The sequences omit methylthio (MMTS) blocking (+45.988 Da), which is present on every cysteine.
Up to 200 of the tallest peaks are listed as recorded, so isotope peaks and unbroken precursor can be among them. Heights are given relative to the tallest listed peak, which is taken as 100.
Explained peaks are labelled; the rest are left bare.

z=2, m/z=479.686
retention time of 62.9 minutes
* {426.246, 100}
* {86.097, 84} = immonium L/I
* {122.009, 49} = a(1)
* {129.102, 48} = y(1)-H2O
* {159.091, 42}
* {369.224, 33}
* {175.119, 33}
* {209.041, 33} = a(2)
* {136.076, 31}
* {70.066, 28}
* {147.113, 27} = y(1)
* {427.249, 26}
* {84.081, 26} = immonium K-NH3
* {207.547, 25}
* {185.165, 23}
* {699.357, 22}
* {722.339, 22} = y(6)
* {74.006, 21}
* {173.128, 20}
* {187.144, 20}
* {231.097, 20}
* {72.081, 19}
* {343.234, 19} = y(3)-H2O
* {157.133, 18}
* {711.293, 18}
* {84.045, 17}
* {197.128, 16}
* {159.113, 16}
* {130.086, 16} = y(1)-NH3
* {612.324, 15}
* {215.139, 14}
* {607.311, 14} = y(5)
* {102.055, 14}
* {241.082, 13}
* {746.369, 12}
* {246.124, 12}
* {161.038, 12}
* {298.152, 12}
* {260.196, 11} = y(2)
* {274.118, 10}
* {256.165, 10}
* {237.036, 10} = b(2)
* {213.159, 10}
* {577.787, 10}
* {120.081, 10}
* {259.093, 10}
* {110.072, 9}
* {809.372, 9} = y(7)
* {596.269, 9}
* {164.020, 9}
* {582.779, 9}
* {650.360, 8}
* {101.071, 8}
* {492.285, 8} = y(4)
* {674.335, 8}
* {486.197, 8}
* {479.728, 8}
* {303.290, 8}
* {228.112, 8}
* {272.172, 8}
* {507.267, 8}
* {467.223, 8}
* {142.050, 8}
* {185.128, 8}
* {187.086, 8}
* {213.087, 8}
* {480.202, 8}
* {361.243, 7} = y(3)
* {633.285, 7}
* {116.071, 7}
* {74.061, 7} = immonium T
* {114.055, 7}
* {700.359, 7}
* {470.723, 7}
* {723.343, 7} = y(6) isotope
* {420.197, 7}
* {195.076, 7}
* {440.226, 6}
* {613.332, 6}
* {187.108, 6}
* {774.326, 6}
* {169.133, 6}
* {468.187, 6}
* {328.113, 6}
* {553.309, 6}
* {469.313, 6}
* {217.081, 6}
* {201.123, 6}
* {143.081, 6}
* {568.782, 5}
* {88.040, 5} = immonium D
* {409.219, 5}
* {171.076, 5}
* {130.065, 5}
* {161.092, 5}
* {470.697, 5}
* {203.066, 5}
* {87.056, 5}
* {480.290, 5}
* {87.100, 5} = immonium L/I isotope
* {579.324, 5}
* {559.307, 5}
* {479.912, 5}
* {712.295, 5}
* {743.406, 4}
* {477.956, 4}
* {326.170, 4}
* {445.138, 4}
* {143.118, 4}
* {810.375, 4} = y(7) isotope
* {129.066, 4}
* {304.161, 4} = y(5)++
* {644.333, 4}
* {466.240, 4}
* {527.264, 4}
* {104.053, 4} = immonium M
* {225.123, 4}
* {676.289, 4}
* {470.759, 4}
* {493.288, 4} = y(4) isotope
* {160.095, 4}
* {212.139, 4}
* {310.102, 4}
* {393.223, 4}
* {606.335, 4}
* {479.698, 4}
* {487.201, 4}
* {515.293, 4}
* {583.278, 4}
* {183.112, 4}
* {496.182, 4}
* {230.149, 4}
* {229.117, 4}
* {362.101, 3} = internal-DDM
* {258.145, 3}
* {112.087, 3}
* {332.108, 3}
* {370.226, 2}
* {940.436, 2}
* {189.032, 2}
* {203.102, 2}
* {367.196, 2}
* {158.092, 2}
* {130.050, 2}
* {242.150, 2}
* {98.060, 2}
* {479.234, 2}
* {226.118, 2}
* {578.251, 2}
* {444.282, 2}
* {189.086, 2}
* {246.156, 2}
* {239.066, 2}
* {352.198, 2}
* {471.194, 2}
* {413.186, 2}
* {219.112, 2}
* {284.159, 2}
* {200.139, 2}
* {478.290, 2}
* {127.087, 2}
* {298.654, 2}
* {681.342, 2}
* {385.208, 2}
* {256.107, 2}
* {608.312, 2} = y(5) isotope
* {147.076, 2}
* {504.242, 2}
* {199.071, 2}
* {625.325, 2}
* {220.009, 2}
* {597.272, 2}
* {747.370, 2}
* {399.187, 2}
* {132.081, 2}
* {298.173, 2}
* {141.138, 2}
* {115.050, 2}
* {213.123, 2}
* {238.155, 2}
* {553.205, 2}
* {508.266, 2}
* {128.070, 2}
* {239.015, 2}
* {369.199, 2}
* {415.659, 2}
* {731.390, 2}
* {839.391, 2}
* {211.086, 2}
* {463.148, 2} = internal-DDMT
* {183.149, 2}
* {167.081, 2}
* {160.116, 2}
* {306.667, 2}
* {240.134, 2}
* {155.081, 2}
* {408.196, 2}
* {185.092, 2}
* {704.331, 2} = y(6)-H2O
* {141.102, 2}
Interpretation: CSDDMTLK, 98%
Monoisotopic mass: 957.3606 Da | Bonds covered: 7 of 7 | Measured neutral mass: 957.357 Da

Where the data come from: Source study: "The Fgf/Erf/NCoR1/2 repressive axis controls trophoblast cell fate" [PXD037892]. This sample is of Mus musculus origin. Sample conditions: strain: TSGFP trophoblast stem cell line; material: trophoblast stem cells; genotype: Tbl1x-3xFlag overexpression; treatment: PD0325901; dose: 3 µM; extract: anti-FLAG co-immunoprecipitation of nuclear extract, on-bead digest; method: Q Exactive HF. enzyme=trypsin. Fragmentation = HCD.